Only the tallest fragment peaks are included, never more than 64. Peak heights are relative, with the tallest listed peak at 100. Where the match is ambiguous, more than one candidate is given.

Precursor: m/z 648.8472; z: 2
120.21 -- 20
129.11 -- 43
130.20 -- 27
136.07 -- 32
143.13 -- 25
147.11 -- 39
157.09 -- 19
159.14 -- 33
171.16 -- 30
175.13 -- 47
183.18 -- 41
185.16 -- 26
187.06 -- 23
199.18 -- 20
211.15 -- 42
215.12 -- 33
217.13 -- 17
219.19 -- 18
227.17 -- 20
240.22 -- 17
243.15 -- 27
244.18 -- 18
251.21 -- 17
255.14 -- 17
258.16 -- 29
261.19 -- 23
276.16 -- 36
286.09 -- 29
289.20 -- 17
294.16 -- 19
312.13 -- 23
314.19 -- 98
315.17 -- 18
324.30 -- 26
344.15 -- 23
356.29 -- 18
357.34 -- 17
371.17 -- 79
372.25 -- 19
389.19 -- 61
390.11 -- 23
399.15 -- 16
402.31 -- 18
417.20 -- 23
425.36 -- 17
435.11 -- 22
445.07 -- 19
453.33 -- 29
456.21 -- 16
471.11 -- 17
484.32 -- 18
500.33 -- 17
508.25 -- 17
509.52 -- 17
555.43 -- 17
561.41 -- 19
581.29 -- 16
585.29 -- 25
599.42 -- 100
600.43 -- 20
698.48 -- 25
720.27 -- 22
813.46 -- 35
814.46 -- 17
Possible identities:
1. (-nh3)-QAMGLDVPIIEK | confident, 99%
PTMs: ammonia loss on the N-terminus
Chemical formula: C58H97N13O18S
Precursor mass error: +0.2 ppm
Intensity explained: 40%
Backbone bonds with an ion: 9 of 11
Protein match: Phosphatidylinositide phosphatase SAC2 (Inpp5f, Q8CDA1)
Organism: Mus musculus
Order taken from the database: Q1-A2, P8-I9
Fragment annotation:
120.21 -- 20 = unknown
129.11 -- 43 = y(1)-H2O
130.20 -- 27 = unknown
136.07 -- 32 = unknown
143.13 -- 25 = unknown
147.11 -- 39 = y(1)
157.09 -- 19 = unknown
159.14 -- 33 = unknown
171.16 -- 30 = unknown
175.13 -- 47 = unknown
183.18 -- 41 = b(2)
185.16 -- 26 = unknown
187.06 -- 23 = unknown
199.18 -- 20 = unknown
211.15 -- 42 = unknown
215.12 -- 33 = unknown
217.13 -- 17 = unknown
219.19 -- 18 = unknown
227.17 -- 20 = unknown
240.22 -- 17 = unknown
243.15 -- 27 = unknown
244.18 -- 18 = unknown
251.21 -- 17 = unknown
255.14 -- 17 = unknown
258.16 -- 29 = y(2)-H2O
261.19 -- 23 = unknown
276.16 -- 36 = y(2)
286.09 -- 29 = a(3)
289.20 -- 17 = unknown
294.16 -- 19 = unknown
312.13 -- 23 = unknown
314.19 -- 98 = b(3)
315.17 -- 18 = unknown
324.30 -- 26 = unknown
344.15 -- 23 = unknown
356.29 -- 18 = unknown
357.34 -- 17 = unknown
371.17 -- 79 = b(4)
372.25 -- 19 = unknown
389.19 -- 61 = y(3)
390.11 -- 23 = unknown
399.15 -- 16 = unknown
402.31 -- 18 = unknown
417.20 -- 23 = unknown
425.36 -- 17 = unknown
435.11 -- 22 = unknown
445.07 -- 19 = unknown
453.33 -- 29 = unknown
456.21 -- 16 = a(5)
471.11 -- 17 = unknown
484.32 -- 18 = b(5) or y(4)-H2O
500.33 -- 17 = unknown
508.25 -- 17 = unknown
509.52 -- 17 = unknown
555.43 -- 17 = unknown
561.41 -- 19 = unknown
581.29 -- 16 = b(6)-H2O
585.29 -- 25 = unknown
599.42 -- 100 = y(5)
600.43 -- 20 = y(5) iso1
698.48 -- 25 = y(6)
720.27 -- 22 = unknown
813.46 -- 35 = y(7)
814.46 -- 17 = y(7) iso1

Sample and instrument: The sample material stems from Mus musculus. Recorded on Orbitrap Fusion Lumos. The fragment scans are low resolution (about ±0.5 m/z).